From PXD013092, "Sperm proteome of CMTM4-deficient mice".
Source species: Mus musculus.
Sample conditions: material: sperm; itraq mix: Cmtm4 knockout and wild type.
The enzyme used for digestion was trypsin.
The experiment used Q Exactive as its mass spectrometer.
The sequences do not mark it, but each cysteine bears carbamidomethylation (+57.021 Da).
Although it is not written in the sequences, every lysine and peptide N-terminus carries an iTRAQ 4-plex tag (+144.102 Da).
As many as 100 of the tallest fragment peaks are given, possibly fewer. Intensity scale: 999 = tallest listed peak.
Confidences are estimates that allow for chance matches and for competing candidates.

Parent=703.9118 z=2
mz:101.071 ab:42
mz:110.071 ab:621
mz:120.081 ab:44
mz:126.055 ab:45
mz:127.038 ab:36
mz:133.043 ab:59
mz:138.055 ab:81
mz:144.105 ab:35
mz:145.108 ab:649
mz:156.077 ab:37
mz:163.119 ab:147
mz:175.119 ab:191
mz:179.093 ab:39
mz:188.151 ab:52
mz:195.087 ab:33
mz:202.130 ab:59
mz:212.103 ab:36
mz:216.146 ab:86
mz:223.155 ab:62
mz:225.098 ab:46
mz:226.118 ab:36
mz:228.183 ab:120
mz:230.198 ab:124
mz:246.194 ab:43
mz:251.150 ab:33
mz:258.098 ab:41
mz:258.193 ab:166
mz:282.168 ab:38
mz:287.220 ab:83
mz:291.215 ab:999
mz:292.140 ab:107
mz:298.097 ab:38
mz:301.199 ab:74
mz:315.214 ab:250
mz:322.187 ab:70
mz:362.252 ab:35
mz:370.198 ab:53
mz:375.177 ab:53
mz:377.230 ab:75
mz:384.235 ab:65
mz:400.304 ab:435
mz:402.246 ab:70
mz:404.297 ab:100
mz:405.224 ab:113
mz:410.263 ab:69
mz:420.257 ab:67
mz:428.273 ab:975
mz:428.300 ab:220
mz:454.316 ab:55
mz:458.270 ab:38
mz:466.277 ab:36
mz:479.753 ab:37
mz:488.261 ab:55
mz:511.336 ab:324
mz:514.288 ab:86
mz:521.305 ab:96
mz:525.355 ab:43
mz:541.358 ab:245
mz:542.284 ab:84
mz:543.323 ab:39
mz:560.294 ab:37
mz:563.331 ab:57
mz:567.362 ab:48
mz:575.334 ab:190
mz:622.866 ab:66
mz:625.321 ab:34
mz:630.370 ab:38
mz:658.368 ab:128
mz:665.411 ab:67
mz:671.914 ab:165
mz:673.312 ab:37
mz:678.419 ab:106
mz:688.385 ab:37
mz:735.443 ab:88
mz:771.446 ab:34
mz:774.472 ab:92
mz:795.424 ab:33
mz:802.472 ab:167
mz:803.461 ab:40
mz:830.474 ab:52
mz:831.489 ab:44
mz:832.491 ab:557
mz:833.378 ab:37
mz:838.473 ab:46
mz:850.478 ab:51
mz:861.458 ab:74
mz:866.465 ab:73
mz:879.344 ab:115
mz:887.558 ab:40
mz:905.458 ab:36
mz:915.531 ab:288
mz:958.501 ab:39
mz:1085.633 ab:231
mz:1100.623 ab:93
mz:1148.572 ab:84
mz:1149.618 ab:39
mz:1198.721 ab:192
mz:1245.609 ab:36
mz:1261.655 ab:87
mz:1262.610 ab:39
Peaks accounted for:
mz,ion
291.22,y(1)
428.27,y(2)
145.11,tag ion
110.07,immonium H
832.49,y(6)
400.30,a(3)
511.34,b(4)-CH4SO
915.53,y(7)-CH4SO
315.21,b(2)
541.36,y(3)
1085.63,y(9)-CH4SO
428.30,b(3)
575.33,b(4)
802.47,b(7)-CH4SO
258.19,b(1)
671.91,prec-CH4SO 2+
230.20,a(1)
405.22,PGHI internal
292.14,PGH internal
678.42,y(4)
735.44,y(5)
542.28,PGHIH internal
287.22,a(2)
866.47,b(7)
410.26,y(2)-H2O
665.41,b(6)-CH4SO
223.16,HI-CO internal
838.47,a(7)
1149.62,y(9)
195.09,GH internal
251.15,HI internal
Peptide: IGIM(+15.99)PGHIHK
How sure: secure, 99%
Modified residues: oxidation on M4; Monoisotopic mass: 1405.8108 Da; Error: -1.2 ppm; Explained intensity: 64%; Cleavages seen: 9 of 9; Protein: Succinate--CoA ligase [ADP/GDP-forming] subunit alpha, mitochondrial (Suclg1, Q9WUM5); Position in protein: 183-192; Taxon: Mus musculus; Neutral mass: 1405.809 Da